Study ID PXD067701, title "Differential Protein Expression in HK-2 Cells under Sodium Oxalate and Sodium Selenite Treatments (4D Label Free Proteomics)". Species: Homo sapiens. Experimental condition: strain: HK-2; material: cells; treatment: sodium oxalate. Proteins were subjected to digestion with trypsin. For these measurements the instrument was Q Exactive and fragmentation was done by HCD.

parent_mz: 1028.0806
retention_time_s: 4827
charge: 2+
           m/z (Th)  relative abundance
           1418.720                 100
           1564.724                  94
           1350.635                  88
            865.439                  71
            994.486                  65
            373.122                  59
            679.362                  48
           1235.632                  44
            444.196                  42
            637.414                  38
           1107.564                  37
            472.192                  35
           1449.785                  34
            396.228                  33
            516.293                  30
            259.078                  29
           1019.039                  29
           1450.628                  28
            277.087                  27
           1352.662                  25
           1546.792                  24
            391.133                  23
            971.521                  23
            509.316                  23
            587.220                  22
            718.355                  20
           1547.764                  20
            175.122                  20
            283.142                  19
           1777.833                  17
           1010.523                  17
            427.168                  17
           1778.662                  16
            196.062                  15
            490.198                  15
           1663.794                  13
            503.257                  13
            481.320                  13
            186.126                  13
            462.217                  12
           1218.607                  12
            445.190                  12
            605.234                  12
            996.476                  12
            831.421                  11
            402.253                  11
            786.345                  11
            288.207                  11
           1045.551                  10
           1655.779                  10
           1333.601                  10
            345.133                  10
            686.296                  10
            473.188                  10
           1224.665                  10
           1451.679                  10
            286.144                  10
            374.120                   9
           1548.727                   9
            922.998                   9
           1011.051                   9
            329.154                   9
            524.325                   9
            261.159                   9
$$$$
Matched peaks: y3+ +GGK at 261.159; y5+ +NQ at 503.257; y7+ +SQ at 718.355; y8+ +L at 831.421; y10+ +TL at 1045.551; y13+ +PFE at 1418.720; y14+ +K at 1546.792; y17++ +GQL at 922.998; y18++ +P at 971.521; b4+ at 396.228; b5+ +L at 509.316; b6+ +K at 637.414; internal PGQ at 283.142
Call: LPGQLKPFETLLSQNQGGK (confidence 99%)
Modified residues: none; Calculated monoisotopic mass: 2054.1160 Da; Precursor error: +14.9 ppm; Explained intensity: 21%; Species: Homo sapiens; Stretches of unproven order: G3-Q4, P7-E9, T10-L11, S13-Q14, N15-Q16, G17-K19